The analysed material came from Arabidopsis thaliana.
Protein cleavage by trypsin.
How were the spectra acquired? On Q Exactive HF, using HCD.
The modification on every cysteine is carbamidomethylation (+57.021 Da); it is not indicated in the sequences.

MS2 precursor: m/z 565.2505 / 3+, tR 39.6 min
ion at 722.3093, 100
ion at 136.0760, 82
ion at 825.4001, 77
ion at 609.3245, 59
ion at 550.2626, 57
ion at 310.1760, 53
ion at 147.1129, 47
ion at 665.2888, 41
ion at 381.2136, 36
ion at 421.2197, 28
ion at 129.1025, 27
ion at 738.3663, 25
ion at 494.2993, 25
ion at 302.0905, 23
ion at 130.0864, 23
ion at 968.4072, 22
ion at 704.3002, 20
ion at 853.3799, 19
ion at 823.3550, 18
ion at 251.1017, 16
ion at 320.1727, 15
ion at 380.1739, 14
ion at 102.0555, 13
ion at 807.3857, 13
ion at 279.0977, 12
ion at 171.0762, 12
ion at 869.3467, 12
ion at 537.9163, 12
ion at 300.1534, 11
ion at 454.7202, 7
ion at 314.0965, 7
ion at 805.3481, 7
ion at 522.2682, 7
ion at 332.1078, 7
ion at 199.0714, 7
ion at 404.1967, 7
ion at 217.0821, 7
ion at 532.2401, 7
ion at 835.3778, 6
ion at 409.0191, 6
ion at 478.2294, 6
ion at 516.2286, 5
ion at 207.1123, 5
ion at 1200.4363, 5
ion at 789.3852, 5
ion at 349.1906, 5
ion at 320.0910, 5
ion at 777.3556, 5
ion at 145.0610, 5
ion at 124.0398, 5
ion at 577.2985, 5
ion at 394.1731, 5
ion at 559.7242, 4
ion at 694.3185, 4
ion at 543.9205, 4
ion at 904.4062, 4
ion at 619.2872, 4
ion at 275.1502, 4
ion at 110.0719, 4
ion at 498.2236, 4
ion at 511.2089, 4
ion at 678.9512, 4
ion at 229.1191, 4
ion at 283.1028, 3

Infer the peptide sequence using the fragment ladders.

The precursor ion at m/z 565.2505 carries charge 3+, so its neutral mass is 1692.730 Da.

y ladder, starting at 19.018 for water plus a proton, read from the C-terminus:
y1 147.1129: +128.0951 = K
y2 310.1760: +163.0631 = Y
y3 381.2136: +71.0376 = A
y4 494.2993: +113.0857 = L/I
y5 609.3245: +115.0252 = D
y6 738.3663: +129.0418 = E
y7 825.4001: +87.0338 = S
Subtract the last y ion from the whole peptide (MH+): 868.34 = an unresolved gap

Stepping through the b ions from the N-terminus, beginning from a proton (1.007):
b2 320.1727: +319.1654 = a mass that would fit R + Y
b3 421.2197: +101.0470 = T
b4 550.2626: +129.0429 = E
b5 665.2888: +115.0262 = maybe D
b6 722.3093: +57.0205 = G
b7 869.3467: +147.0374 = M(+15.99)

Sequence with mass gaps: <gap 319.1654>TE<gap 115.0262>GM[+15.9949]SEDLAYK. L = Leu or Ile.

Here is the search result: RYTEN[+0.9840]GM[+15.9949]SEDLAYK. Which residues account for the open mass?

319.1654: RY, 319.164 by calculation
115.0262: N[+0.9840], 115.027 by calculation
The peptide's calculated mass is 1692.730 Da.

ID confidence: very high, 99%
Fragment matches:
m/z 147.1129: y1
m/z 310.1760: y2
m/z 381.2136: y3
m/z 494.2993: y4
m/z 609.3245: y5
m/z 738.3663: y6
m/z 825.4001: y7
m/z 320.1727: b2
m/z 421.2197: b3
m/z 550.2626: b4
m/z 665.2888: b5
m/z 722.3093: b6
m/z 869.3467: b7
m/z 129.1025: y1-H2O
m/z 130.0864: y1-NH3
m/z 807.3857: y7-H2O
m/z 404.1967: b3-NH3
m/z 704.3002: b6-H2O
m/z 805.3481: b7-CH4SO
m/z 522.2682: a4
m/z 694.3185: a6
m/z 543.9205: precursor-CH4SO(3+)
m/z 199.0714: internal SE-H2O
m/z 217.0821: internal SE
m/z 229.1191: internal DL
m/z 300.1534: internal DLA
m/z 314.0965: internal SED-H2O
m/z 320.0910: internal N[+0.9840]GM[+15.9949]
m/z 332.1078: internal SED
m/z 102.0555: imm(E)
m/z 136.0760: imm(Y)